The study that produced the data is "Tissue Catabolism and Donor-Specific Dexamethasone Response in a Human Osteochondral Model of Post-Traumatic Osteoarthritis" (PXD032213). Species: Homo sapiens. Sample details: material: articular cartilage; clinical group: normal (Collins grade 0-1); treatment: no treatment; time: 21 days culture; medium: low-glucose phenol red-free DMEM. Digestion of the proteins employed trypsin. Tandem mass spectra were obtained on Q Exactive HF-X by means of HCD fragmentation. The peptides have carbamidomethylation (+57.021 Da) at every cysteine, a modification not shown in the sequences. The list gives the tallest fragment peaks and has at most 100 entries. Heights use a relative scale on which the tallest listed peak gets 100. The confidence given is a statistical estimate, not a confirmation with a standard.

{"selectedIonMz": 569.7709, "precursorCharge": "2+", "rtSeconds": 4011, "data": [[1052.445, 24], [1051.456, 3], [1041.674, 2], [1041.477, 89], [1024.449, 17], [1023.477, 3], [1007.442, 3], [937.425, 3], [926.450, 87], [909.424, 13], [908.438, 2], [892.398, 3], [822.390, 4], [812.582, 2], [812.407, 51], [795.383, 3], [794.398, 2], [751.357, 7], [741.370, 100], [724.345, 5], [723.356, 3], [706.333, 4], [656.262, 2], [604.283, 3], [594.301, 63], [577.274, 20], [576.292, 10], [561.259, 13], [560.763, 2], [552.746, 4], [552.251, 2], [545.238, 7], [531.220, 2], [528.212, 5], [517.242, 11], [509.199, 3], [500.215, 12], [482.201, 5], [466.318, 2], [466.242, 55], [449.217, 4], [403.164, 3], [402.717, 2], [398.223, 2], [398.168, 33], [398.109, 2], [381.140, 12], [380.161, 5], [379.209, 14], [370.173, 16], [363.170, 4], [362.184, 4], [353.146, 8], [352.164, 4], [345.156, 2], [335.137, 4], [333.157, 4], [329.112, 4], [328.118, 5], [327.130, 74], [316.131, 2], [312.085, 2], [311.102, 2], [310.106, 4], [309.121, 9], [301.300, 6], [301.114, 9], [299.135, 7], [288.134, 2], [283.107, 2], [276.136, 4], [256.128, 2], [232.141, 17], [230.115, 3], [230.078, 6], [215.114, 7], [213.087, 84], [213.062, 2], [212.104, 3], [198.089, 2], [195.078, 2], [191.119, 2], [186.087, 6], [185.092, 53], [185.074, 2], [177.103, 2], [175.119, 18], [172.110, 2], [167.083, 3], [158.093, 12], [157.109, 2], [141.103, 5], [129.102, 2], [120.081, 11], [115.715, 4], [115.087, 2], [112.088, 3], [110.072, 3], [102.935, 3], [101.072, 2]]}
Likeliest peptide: PDNAFQSFGR 0.99
Modifications: none
Formula: C50H71N15O16
Monoisotopic mass: 1137.5203 Da
Precursor error: +6.1 ppm
Share of listed intensity explained: 84%
Protein match: Chondroadherin (CHAD, O15335)
Protein positions: 235-244
Organism: Homo sapiens
Neutral mass: 1137.527 Da
Identified fragments:
741.370 → y6+
1041.477 → y9+
926.450 → y8+
213.087 → b2+
327.130 → b3+
594.301 → y5+
466.242 → y4+
185.092 → a2+
812.407 → y7+
398.168 → b4+
577.274 → y5-NH3+
175.119 → y1+
232.141 → y2+
1024.449 → y9-NH3+
370.173 → a4+
379.209 → y3+
561.259 → precursor-NH3++
909.424 → y8-NH3+
381.140 → b4-NH3+
158.093 → y1-NH3+
517.242 → a5+
120.081 → imm. F
576.292 → y5-H2O+
301.114 → internal DNA
309.121 → b3-H2O+
545.238 → b5+
299.135 → a3+
215.114 → y2-NH3+
230.078 → internal DN
186.087 → internal NA
380.161 → b4-H2O+
528.212 → b5-NH3+
724.345 → y6-NH3+
276.136 → internal FQ
449.217 → y4-NH3+
362.184 → y3-NH3+
310.106 → b3-NH3+
363.170 → internal FQS
333.157 → internal NAF
112.088 → imm. R-NH3
795.383 → y7-NH3+
723.356 → y6-H2O+
345.156 → internal FQS-H2O
560.763 → precursor-H2O++
101.072 → imm. Q
794.398 → y7-H2O+
908.438 → y8-H2O+
195.078 → b2-H2O+
157.109 → y1-H2O+